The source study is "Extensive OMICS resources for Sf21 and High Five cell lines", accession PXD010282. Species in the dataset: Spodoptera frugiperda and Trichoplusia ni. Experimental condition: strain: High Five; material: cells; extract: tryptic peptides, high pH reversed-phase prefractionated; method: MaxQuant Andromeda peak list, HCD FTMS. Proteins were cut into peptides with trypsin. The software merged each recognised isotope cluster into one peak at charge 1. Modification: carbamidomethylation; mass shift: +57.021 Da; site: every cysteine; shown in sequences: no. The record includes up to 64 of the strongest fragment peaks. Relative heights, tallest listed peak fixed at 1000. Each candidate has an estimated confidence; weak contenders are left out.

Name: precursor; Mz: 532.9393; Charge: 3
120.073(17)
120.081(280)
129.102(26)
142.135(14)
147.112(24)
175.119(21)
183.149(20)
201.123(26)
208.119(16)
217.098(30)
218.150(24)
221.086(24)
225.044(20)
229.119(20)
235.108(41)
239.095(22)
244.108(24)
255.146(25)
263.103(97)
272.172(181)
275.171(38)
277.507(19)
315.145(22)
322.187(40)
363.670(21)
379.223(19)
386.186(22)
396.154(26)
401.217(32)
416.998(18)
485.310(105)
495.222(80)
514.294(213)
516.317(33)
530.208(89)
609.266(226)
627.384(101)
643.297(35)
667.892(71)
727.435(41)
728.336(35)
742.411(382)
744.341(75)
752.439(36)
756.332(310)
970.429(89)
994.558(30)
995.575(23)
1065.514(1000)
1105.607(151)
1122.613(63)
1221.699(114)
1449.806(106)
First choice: (+42.01)-SEHVNFVDILEPR
Estimated probability: 99%
Mods: acetylation on the N-terminus | Calculated mass: 1595.7944 Da | Explained intensity: 66% | Backbone bonds with an ion: 10 of 12 | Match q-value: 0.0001 | Precursor neutral mass: 1595.796 Da
Labelled peaks: [(120.081, "immonium F"), (175.119, "y1"), (201.123, "int(DI-CO)"), (229.119, "int(DI)"), (255.146, "y2-NH3"), (272.172, "y2"), (396.154, "b3"), (401.217, "y3"), (495.222, "b4"), (514.294, "y4"), (609.266, "b5"), (627.384, "y5"), (728.336, "a6"), (742.411, "y6"), (756.332, "b6"), (970.429, "b8"), (1065.514, "b9-H2O")]